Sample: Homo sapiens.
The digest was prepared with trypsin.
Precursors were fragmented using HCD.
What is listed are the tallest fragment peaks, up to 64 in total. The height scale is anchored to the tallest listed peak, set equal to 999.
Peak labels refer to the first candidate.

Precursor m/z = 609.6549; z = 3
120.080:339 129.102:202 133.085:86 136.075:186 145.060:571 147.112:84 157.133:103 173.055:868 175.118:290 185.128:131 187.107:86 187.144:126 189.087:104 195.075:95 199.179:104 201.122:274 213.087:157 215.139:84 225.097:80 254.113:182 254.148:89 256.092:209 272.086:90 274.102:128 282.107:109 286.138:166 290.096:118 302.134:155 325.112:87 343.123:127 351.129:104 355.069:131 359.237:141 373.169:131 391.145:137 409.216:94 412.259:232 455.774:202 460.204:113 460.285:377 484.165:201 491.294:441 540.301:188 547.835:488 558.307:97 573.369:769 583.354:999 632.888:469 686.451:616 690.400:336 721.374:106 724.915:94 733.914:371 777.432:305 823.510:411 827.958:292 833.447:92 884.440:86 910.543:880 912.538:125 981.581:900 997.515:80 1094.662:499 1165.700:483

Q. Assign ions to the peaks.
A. 175.12 [y1], 359.24 [y3], 460.29 [y4], 573.37 [y5], 686.45 [y6], 823.51 [y7], 412.26 [y7²⁺], 910.54 [y8], 455.77 [y8²⁺], 981.58 [y9], 491.29 [y9²⁺], 1094.66 [y10], 547.84 [y10²⁺], 1165.70 [y11], 583.35 [y11²⁺], 632.89 [y12²⁺], 690.40 [y13²⁺], 733.91 [y14²⁺], 777.43 [y15²⁺], 827.96 [y16²⁺], 173.06 [b1], 274.10 [b2], 724.92 [y14-H2O²⁺], 256.09 [b2-H2O], 343.12 [b3-H2O], 145.06 [a1], 157.13 [internal AL-CO], 185.13 [internal AL], 187.14 [internal LT-CO], 189.09 [internal TS], 215.14 [internal LT], 225.10 [internal SH], 272.09 [internal SSD-H2O], 286.14 [internal DVA], 290.10 [internal SSD], 302.13 [internal SDV], 373.17 [internal SDVA], 391.15 [internal TSSD], 409.22 [internal LASH]

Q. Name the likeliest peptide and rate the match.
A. (+43.01)-ETSSDVALASHILTALR
Estimated probability: 0.99

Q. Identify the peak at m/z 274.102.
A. The m/z 274.102 peak is b2, meaning the first 2 residues (ET), charge 1+.

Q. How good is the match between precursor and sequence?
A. The calculated m/z equals 609.6584; accordingly, the error equals -5.8 ppm.